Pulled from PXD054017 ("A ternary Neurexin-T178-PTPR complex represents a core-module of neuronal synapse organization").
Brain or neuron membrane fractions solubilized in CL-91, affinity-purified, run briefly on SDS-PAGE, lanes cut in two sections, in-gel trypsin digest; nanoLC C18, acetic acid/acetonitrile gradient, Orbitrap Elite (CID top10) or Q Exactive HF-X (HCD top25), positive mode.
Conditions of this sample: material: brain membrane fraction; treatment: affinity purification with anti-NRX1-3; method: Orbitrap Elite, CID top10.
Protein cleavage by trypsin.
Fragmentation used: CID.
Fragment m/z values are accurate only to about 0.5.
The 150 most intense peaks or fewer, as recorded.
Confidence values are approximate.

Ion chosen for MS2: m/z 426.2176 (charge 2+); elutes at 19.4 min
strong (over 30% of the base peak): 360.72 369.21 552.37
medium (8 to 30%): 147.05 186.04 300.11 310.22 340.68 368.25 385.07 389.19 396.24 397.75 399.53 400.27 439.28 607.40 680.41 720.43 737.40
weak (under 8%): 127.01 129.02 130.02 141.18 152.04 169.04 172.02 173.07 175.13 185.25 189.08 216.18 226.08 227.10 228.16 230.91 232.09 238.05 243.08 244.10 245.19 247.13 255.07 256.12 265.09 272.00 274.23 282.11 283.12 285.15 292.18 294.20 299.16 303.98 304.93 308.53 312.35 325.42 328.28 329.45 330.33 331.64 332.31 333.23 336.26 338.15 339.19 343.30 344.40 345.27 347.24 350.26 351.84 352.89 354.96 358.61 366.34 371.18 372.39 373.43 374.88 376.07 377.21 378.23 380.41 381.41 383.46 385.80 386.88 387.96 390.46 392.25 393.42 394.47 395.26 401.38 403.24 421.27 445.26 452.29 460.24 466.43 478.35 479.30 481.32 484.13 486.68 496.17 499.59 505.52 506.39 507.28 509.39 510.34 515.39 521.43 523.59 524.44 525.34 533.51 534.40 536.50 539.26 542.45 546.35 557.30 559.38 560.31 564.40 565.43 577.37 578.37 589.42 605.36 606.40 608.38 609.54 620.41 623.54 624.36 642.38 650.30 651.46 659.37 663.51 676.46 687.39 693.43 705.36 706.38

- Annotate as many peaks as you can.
  147.05  y1 +K
310.22  y2 +Y
439.28  y3 +T(+27.99)
552.37  y4 +I
680.41  y5 +Q
340.68  y5(2+)
737.40  y6 +G
369.21  y6(2+)
397.75  y7(2+) +G
172.02  b3 +GGG
300.11  b4 +Q
705.36  b7 +IT(+27.99)Y
421.27  y3-18
720.43  y6-17
282.11  b4-18
396.24  b5-17
687.39  b7-18
706.38  b7 iso1

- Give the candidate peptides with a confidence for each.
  {"GGGQIT(+27.99)YK": "probable, 90%"}